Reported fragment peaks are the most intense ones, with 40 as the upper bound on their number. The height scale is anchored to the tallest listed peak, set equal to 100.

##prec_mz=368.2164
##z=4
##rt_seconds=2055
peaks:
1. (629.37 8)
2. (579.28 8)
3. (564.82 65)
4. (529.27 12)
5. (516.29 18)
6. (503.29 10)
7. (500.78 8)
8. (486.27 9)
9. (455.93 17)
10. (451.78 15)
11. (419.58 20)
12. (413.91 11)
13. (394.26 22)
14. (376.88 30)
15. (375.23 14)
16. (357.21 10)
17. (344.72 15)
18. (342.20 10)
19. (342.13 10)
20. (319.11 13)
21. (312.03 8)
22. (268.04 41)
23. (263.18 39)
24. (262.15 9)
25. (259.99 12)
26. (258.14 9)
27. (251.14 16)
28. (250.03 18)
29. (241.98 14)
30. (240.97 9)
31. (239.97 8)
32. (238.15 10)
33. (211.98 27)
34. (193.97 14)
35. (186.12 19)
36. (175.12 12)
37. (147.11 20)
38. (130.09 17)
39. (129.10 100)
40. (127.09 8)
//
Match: NVKPEDVKRVASK - 99%
Calculated monoisotopic mass: 1468.8362 Da | Mass error: +0.2 ppm | Intensity explained: 54% | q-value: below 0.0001 | Residues the ladder does not order: N1-V2, K8-S12
Interpreted peaks: 129.10 -> y1-H2O, 130.09 -> y1-NH3, 147.11 -> y1, 186.12 -> a2, 258.14 -> int. VAS, 263.18 -> y7+++, 342.13 -> int. PED, 344.72 -> y6++, 376.88 -> y10+++, 394.26 -> y7++, 419.58 -> y11+++, 451.78 -> y8++, 516.29 -> y9++, 564.82 -> y10++

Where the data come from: Organisms in this study: Homo sapiens and Mus musculus. The proteins underwent trypsin digestion. Recorded on Q Exactive.